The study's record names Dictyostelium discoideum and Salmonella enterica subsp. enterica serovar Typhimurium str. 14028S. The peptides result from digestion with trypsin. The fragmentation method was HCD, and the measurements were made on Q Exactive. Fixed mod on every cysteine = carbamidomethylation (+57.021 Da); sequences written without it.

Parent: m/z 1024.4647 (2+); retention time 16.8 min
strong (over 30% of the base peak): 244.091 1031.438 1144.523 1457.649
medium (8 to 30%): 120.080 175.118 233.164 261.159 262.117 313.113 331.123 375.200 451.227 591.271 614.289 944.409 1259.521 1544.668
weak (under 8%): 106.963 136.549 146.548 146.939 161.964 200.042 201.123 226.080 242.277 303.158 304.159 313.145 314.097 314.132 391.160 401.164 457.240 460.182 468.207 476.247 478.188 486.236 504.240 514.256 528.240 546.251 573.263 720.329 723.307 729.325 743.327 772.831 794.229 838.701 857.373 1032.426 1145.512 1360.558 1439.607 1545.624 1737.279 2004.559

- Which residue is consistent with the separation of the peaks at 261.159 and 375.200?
  With a residue mass of 114.043, asparagine (N) matches the gap of 114.041.

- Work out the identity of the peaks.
  120.080 imm F; 175.118 y1; 201.123 int(LS); 226.080 int(NE-H2O); 233.164 a2; 244.091 int(NE); 261.159 b2; 262.117 int(FN); 304.159 y2; 313.113 int(NES-H2O); 314.132 int(ESP); 331.123 int(NES); 375.200 b3; 391.160 int(FNE); 401.164 int(SPTD); 451.227 y3; 476.247 a4; 478.188 int(FNES); 486.236 b4-H2O; 504.240 b4; 573.263 b5-H2O; 591.271 b5; 614.289 y4; 720.329 y12-H2O(2+); 729.325 y12(2+); 743.327 y5; 772.831 y13(2+); 857.373 y6; 944.409 y7; 1031.438 y8; 1144.523 y9; 1457.649 y12; 1544.668 y13

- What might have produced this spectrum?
  LFNESPTDLSSNEYFER
Probability: 99%

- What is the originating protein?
  Enoyl-CoA hydratase/isomerase domain-containing protein (DDB_G0269756, Q55D79, Dictyostelium discoideum), residues 435 to 451.